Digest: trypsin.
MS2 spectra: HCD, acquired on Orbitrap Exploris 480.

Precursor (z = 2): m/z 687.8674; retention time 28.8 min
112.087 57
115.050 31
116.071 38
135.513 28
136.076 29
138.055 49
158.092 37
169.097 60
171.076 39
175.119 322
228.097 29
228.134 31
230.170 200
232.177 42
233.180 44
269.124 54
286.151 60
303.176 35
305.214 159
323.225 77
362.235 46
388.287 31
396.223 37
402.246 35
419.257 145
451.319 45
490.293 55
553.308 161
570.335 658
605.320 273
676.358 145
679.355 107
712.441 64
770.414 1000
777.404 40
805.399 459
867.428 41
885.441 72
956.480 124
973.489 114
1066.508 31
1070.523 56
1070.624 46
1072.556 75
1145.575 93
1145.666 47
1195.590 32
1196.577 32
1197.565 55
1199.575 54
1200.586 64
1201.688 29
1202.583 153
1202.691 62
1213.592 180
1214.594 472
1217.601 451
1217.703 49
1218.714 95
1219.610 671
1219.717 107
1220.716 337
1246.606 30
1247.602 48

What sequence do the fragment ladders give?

Neutral mass 1373.720 Da (precursor m/z 687.8674, 2+).

Beginning at water plus a proton (19.018), read the y ions from the C-terminus:
y1 175.119: +156.101 = R
y2 303.176: +128.057 = Q
y3 402.246: +99.070 = V
y5 570.335: +168.089 = perhaps A + P (order unknown)
y7 770.414: +200.079 = perhaps A + E (order unknown)
y8 885.441: +115.027 = tentatively D
y9 956.480: +71.039 = A
From the end of the y ladder to the whole peptide (MH+): 418.25 = N with the terminal +304.21

b series, N-terminal end first, starting from the mass of a proton (1.007):
b1 419.257: +418.250 = N with the terminal +304.21
b2 490.293: +71.036 = A
b3 605.320: +115.027 = tentatively D
b4 676.358: +71.038 = A
b5 805.399: +129.041 = E
b7 973.489: +168.090 = perhaps A + P (order unknown)
b8 1072.556: +99.067 = V
(MH+ - H2O) less the final b ion: 284.16 = perhaps Q + R (order unknown)

From these steps alone: [TMTpro]-NA[115.027]AE[168.090]VQR.

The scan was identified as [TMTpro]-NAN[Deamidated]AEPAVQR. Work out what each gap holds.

The gap of 115.027 is N[Deamidated], calculated 115.027.
The gap of 168.090 is PA, calculated 168.090.
The whole peptide comes to 1373.722 Da, against 1373.720 measured.

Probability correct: 0.99
Annotation: 112.087 -> immonium R-NH3; 158.092 -> y1-NH3+; 169.097 -> int. PA; 175.119 -> y1+; 228.134 -> int. VQ; 286.151 -> y2-NH3+; 303.176 -> y2+; 305.214 -> intact tag; 396.223 -> int. PAVQ; 402.246 -> y3+; 419.257 -> b1+; 490.293 -> b2+; 553.308 -> y5-NH3+; 570.335 -> y5+; 605.320 -> b3+; 676.358 -> b4+; 679.355 -> precursor-NH3++; 770.414 -> y7+; 777.404 -> a5+; 805.399 -> b5+; 867.428 -> y8-H2O+; 885.441 -> y8+; 956.480 -> y9+; 973.489 -> b7+; 1072.556 -> b8+